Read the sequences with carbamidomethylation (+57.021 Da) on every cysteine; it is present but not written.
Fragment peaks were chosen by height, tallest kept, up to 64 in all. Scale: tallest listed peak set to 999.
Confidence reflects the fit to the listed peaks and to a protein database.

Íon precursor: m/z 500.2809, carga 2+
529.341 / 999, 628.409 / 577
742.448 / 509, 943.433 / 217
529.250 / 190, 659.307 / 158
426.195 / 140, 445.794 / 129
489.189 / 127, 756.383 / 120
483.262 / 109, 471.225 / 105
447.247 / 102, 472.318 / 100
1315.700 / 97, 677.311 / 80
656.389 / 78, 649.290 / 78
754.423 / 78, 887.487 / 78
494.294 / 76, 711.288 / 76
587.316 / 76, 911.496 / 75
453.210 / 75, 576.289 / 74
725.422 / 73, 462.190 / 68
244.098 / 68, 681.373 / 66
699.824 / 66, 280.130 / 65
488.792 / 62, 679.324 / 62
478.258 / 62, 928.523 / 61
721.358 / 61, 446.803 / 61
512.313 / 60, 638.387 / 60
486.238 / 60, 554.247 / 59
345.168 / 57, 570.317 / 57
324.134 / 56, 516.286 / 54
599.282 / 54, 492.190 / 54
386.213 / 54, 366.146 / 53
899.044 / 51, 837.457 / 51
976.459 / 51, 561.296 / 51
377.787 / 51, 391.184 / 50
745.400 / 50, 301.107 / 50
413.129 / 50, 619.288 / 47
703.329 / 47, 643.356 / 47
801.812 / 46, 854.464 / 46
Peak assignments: [(472.318, "y4"), (529.341, "y5 +G"), (628.409, "y6 +V"), (742.448, "y7 +N"), (928.523, "y9 +GE"), (471.225, "b5"), (599.282, "b7 +GA"), (512.313, "y5-NH3"), (725.422, "y7-NH3"), (854.464, "y8-NH3"), (911.496, "y9-NH3"), (453.210, "b5-H2O")]
Top candidate: AGENVGALLR [very high, 99%]
Modifications: none
Share of listed intensity explained: 41%
Backbone bonds with an ion: 6 of 9
Neutral mass: 998.547 Da
Order not shown by the fragments: G2-E3, L8-R10

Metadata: The peptides come from proteins digested with trypsin. The instrument in this experiment was timsTOF Pro.